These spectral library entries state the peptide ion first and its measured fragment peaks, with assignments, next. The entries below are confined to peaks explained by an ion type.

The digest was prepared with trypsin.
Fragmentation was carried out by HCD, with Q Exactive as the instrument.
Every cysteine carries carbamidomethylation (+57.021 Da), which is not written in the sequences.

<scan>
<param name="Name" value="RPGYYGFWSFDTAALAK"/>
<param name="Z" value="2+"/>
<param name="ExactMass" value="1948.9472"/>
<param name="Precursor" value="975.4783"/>
<mz_array>147.113 159.091 200.139 218.150 254.161 331.233 350.134 402.270 574.355 688.805 689.307 730.323 730.825 739.329 739.830 765.842 766.343 774.847 775.349 841.397 966.973 1027.476 1114.508 1261.578 1262.581 1376.604 1377.607 1591.731 1592.734 1619.725 1620.729 1704.814 1705.817 1732.811 1733.814</mz_array>
<intensity_array>616 282 180 1000 149 511 144 305 222 225 283 369 485 369 436 274 433 168 253 320 154 356 321 152 172 510 569 239 313 363 535 195 288 146 271</intensity_array>
<ann>"y1" "immonium W" "y2-18" "y2" "b2" "y3" "internal-SFD" "y4" "y6" "b11^2" "b11^2+i" "b12-18^2" "b12-18^2+i" "b12^2" "b12^2+i" "b13-18^2" "b13-18^2+i" "b13^2" "b13^2+i" "b7" "parent-17^2" "b8" "b9" "b10" "b10+i" "b11" "b11+i" "a14" "a14+i" "b14" "b14+i" "a15" "a15+i" "b15" "b15+i"</ann>
</scan>
Reliability: 0.99